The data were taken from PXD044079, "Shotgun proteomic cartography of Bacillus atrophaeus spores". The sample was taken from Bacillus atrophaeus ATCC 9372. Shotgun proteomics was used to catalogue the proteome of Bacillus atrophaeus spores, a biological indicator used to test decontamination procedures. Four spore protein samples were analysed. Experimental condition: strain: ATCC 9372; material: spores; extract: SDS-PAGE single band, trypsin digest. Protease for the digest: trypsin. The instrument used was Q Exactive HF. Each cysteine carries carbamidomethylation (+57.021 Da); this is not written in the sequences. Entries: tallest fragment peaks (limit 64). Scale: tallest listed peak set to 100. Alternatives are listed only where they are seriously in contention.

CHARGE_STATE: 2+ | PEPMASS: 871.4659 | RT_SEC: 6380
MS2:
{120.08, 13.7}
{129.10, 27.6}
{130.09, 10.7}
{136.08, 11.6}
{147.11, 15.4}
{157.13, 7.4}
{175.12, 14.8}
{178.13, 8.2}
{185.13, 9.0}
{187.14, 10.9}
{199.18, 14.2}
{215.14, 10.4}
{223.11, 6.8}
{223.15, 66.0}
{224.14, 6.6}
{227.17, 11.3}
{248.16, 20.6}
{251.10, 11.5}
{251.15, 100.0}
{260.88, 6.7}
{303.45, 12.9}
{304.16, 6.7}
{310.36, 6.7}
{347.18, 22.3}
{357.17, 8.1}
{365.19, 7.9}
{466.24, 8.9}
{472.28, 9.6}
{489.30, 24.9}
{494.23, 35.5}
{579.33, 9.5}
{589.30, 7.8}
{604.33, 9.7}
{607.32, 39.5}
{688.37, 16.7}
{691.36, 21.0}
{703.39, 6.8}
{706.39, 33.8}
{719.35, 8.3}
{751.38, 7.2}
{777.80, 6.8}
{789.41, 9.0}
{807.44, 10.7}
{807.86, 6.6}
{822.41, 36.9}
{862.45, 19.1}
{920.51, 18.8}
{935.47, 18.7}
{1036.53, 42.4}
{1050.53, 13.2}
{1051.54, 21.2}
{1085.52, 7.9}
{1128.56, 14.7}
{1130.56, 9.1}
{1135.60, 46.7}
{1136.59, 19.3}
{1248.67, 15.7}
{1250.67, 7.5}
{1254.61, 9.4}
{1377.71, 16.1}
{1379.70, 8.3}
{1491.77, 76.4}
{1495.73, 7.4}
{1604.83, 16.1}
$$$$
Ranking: {"HLNEIVTLMSDQLTK": "very strong, 99%"}
PTMs: none
Formula: C75H128N20O25S
Precursor mass error: +5.3 ppm
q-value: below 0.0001
Precursor neutral mass: 1740.917 Da
Order not shown by the fragments: Q12-L13
Fragment matches: 129.10 = y1-H2O | 130.09 = y1-NH3 | 147.11 = y1 | 187.14 = int. TL-CO | 215.14 = int. TL | 223.15 = a2 | 248.16 = y2 | 251.15 = b2 | 347.18 = b3-H2O | 357.17 = int. LNE | 365.19 = b3 | 472.28 = y4-NH3 | 489.30 = y4 | 494.23 = b4 | 589.30 = b5-H2O | 604.33 = y5 | 607.32 = b5 | 688.37 = b6-H2O | 691.36 = y6 | 706.39 = b6 | 789.41 = b7-H2O | 807.44 = b7 | 822.41 = y7 | 862.45 = precursor-H2O^2 | 920.51 = b8 | 935.47 = y8 | 1036.53 = y9 | 1051.54 = b9 | 1135.60 = y10 | 1248.67 = y11 | 1377.71 = y12 | 1491.77 = y13 | 1604.83 = y14